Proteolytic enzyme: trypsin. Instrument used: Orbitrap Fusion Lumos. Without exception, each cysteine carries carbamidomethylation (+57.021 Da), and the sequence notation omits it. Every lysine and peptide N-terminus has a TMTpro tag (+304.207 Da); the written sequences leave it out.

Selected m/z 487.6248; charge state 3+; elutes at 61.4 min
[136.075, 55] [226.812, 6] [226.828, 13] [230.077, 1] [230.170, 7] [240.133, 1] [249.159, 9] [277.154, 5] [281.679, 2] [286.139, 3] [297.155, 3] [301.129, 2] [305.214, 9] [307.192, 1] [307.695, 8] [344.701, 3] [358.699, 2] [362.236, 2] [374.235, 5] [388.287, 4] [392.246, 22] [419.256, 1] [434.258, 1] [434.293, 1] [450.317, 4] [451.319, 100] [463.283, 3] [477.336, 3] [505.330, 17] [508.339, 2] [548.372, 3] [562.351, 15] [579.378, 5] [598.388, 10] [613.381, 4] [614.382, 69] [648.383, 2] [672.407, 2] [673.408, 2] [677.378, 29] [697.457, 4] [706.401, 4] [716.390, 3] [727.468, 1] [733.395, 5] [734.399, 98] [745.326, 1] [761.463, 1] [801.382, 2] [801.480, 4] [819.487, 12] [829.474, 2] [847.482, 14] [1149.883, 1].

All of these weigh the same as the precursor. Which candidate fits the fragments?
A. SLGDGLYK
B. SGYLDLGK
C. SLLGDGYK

Option A: SLGDGLYK.

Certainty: very strong
Peak assignments: {"y1+": 451.319, "b5+": 734.399, "y2+": 614.382, "immonium Y": 136.075, "b4+": 677.378, "b1+": 392.246, "b2+": 505.330, "b3+": 562.351, "b6+": 847.482, "a6+": 819.487, "int. LY-CO": 249.159, "whole tag": 305.214, "y2++": 307.695, "int. LY": 277.154, "a5+": 706.401, "a2+": 477.336, "b5-H2O+": 716.390, "int. LGD": 286.139, "b6-H2O+": 829.474, "int. GDG": 230.077, "y1-NH3+": 434.293, "y3+": 727.468}